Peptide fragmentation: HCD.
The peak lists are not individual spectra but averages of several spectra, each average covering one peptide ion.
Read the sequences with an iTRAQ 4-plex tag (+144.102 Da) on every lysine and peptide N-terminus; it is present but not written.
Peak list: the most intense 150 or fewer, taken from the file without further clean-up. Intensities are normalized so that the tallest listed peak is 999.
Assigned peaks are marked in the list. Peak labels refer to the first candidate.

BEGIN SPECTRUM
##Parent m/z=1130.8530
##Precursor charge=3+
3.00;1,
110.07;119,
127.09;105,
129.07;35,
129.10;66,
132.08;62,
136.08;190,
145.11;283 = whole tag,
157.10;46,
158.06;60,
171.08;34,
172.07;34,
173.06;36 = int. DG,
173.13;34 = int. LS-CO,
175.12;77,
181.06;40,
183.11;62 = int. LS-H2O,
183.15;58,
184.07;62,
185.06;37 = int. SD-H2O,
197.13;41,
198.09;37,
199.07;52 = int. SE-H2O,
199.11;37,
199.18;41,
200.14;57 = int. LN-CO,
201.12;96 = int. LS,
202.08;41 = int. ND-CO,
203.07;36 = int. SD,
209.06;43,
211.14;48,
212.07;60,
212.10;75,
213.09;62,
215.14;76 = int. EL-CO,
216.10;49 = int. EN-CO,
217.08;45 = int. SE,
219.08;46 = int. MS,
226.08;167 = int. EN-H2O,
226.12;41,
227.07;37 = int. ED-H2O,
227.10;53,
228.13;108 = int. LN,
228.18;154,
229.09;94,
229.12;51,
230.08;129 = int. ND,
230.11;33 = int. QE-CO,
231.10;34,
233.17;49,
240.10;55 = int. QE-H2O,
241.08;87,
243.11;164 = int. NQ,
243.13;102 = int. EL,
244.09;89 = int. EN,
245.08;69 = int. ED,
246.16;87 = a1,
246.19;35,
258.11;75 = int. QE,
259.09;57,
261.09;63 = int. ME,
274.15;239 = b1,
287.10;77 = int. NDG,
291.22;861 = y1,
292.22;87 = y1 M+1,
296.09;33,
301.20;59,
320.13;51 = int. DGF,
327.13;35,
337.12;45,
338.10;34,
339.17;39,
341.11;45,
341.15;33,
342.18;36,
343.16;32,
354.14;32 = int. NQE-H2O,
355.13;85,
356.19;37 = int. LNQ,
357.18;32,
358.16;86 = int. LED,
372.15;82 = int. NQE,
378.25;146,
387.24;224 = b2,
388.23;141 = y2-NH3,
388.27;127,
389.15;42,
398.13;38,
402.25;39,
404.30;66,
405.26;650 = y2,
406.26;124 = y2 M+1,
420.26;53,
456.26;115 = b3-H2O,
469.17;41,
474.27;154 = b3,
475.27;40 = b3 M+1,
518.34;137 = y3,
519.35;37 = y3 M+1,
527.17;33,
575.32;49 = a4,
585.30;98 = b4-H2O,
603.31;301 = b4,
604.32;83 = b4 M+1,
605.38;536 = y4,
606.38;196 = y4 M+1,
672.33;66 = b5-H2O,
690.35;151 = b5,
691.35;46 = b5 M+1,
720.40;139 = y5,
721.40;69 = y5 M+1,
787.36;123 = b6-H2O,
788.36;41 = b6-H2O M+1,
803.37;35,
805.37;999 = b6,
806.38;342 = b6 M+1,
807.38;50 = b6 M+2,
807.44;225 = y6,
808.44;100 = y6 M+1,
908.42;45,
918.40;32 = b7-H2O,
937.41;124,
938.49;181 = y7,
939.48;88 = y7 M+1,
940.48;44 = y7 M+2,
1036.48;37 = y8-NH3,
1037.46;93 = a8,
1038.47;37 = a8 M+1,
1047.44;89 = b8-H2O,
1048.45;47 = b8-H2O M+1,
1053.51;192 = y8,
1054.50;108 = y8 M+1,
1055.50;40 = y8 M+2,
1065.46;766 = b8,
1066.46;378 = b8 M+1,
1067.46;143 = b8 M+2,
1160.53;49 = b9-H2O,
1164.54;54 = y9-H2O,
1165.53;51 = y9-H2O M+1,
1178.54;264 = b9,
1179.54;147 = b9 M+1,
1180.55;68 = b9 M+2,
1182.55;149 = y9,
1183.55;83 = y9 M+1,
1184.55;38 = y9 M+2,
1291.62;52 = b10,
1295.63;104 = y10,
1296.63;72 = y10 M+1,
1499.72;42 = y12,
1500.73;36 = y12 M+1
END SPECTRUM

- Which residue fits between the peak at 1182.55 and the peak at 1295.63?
  The residue matching the gap of 113.08 is leucine or isoleucine (L/I), residue mass 113.08.

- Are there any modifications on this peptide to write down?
  No reportable modification.

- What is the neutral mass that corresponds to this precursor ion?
  Using (m/z − 1.00728) × 3, the mass is 3389.537 Da.

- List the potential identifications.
  ELSESDMELLNQENDGFLEDMSDSINK
Confidence in the match: firm, 99%
Runners-up: none

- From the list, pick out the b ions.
  b1, b2, b3, b4, b5, b6, b8, b9 and b10.

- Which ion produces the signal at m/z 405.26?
  m/z 405.26, ion y2, the last 2 residues (NK), charge 1+.